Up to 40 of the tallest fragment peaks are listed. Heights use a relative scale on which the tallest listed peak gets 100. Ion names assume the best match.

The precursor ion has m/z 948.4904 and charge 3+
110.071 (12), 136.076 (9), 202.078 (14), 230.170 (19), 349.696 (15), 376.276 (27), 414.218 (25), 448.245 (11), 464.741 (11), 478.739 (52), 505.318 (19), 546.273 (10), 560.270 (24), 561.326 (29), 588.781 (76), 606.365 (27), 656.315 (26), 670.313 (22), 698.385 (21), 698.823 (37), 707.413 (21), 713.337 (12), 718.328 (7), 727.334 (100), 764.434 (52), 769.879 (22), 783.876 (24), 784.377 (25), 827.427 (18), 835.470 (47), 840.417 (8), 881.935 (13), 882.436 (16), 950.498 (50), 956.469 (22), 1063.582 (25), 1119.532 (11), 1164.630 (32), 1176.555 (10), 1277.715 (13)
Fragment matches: y1 +K(tmt) at 376.276, y2 +E at 505.318, y3 +T at 606.365, y4 +T at 707.413, y5 +G at 764.434, y6 +A at 835.470, y7 +D at 950.498, y8 +L at 1063.582, y9 +T at 1164.630, y10 +L at 1277.715, b2 +(tmt)-SM at 448.245, b3 +I at 561.326, b4 +H at 698.385, b4²⁺ at 349.696, b5 +E at 827.427, b5²⁺ at 414.218, b6 +E at 956.469, b6²⁺ at 478.739, b7 +Y at 1119.532, b7²⁺ at 560.270, b8 +G at 1176.555, b8²⁺ at 588.781, b9²⁺ +Y at 670.313, b10²⁺ +G at 698.823, b11²⁺ +G at 727.334, b12²⁺ +L at 783.876, b13²⁺ +L at 840.417, b11-H2O²⁺ at 718.328, b14-H2O²⁺ at 881.935, Imm-H at 110.071, Imm-Y at 136.076, tag ion at 230.170, b12²⁺ iso1 at 784.377, b14-H2O²⁺ iso1 at 882.436
Proposed sequence: (tmt)-SMIHEEYGYGGLLTLDAGTTEK(tmt) [tentative, 50%]; alternatively (tmt)-SMLHEEYGYGGLLTLDAGTTEK(tmt) [tentative, 50%]
I/L variants: identical fragment masses.
Neutral mass: 2842.449 Da

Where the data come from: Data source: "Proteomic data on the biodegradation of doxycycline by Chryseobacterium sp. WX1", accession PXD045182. Sample origin: Chryseobacterium sp. P567. Conditions of this sample: strain: WX1; material: cells; time: 24 h; medium: doxycycline degradation medium. The digest was prepared with trypsin. Fragmentation by HCD; spectra measured on Orbitrap Exploris 480.